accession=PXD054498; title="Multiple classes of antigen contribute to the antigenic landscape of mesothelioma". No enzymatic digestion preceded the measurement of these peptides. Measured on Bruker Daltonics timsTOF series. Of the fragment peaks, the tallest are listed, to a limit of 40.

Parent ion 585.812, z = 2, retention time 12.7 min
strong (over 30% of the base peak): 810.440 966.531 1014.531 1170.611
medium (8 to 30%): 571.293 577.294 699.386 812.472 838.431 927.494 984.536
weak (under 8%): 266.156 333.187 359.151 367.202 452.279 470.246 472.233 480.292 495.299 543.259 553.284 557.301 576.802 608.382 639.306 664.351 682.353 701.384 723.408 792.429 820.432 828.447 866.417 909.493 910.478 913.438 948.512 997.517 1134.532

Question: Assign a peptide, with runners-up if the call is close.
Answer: GVSDIKTHKW, confident

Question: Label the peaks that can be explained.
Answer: 266.156 -> internal HK | 333.187 -> y2 | 359.151 -> b4 | 367.202 -> internal KTH | 470.246 -> y3 | 472.233 -> b5 | 480.292 -> internal IKTH | 495.299 -> internal KTHK | 553.284 -> y4-H2O | 557.301 -> y9++ | 571.293 -> y4 | 576.802 -> prec-H2O++ | 577.294 -> prec-NH3++ | 682.353 -> y5-NH3 | 699.386 -> y5 | 701.384 -> b7 | 810.440 -> a8 | 812.472 -> y6 | 820.432 -> b8-H2O | 838.431 -> b8 | 909.493 -> y7-H2O | 910.478 -> y7-NH3 | 927.494 -> y7 | 948.512 -> b9-H2O | 966.531 -> b9 | 997.517 -> y8-NH3 | 1014.531 -> y8 | 1170.611 -> prec

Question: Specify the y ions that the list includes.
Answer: y2, y3, y4, y5, y6, y7, y8 and y9.

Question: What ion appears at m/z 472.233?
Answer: Identity of m/z 472.233: b5 - the first 5 residues (GVSDI), charge 1+.